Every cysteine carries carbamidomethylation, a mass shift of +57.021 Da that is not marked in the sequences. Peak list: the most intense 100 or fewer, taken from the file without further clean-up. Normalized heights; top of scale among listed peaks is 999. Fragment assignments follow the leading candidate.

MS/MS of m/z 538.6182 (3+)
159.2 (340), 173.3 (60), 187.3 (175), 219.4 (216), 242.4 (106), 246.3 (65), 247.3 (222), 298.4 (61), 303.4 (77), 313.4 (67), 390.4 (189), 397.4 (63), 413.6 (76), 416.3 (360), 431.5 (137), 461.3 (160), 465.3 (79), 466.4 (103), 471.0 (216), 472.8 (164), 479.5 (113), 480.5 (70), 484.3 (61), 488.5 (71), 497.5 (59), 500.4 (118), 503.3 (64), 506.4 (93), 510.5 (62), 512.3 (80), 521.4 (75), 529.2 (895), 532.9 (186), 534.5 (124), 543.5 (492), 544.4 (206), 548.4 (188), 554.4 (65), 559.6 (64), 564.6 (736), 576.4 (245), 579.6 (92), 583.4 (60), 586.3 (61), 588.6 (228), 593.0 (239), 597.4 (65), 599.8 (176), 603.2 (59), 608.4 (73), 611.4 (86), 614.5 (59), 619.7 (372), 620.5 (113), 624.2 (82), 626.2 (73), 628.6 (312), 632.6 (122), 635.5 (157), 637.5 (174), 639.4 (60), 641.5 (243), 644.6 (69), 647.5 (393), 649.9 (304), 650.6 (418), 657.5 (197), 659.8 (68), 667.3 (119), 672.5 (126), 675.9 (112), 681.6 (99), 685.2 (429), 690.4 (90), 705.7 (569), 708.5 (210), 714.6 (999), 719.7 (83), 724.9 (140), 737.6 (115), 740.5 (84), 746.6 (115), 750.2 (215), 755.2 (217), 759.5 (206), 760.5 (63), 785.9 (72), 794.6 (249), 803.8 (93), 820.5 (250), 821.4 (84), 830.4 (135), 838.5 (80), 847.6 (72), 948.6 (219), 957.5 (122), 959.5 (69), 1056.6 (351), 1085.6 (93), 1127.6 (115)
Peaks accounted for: 303.4 -> y2 | 431.5 -> y3 | 657.5 -> y5 | 820.5 -> y6 | 948.6 -> y7 | 1085.6 -> y8 | 543.5 -> y8^2 | 593.0 -> y9^2 | 649.9 -> y10^2 | 714.6 -> y11^2 | 750.2 -> y12^2 | 529.2 -> b5 | 957.5 -> b8 | 479.5 -> b8^2 | 639.4 -> y5-H2O | 512.3 -> b5-NH3 | 647.5 -> b11-H2O^2 | 159.2 -> a2 | 532.9 -> p-H2O^3 | 821.4 -> y6 13C
Matches:
* DAENVHQYLLQRK, probability 99%
PTMs: none
Monoisotopic mass: 1612.8322 Da
Mass error: +0.4 ppm
Share of listed intensity explained: 32%
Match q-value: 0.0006
Taxon: Pogona vitticeps
Precursor neutral mass: 1612.833 Da
Order taken from the database: R12-K13

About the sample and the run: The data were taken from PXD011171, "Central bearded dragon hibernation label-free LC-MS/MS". The sample analysed here came from Pogona vitticeps. The peptides come from proteins digested with trypsin. Spectra from Orbitrap Fusion Lumos. Fragment tolerance: 0.5 m/z.